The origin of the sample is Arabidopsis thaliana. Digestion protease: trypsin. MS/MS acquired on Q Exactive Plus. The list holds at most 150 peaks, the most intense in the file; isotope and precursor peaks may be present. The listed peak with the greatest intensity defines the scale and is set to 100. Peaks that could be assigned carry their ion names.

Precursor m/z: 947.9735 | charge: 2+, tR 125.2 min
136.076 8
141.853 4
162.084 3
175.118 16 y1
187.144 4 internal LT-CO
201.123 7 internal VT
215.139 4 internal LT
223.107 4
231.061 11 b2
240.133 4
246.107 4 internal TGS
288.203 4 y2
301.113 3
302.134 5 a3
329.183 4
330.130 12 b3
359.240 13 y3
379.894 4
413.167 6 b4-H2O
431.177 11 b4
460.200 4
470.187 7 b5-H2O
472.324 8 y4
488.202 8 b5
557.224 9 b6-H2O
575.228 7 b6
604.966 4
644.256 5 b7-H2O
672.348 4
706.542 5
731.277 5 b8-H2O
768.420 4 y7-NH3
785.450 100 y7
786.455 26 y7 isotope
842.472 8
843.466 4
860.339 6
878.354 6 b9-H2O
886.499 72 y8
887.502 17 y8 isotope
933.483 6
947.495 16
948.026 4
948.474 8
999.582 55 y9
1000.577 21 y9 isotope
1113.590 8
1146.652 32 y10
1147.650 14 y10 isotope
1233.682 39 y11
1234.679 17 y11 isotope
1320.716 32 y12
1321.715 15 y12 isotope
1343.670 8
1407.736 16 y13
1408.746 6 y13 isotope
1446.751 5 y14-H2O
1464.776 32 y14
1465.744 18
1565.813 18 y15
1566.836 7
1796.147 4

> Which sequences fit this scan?
* DDVTGSSSFLTPSEIAIR (0.99)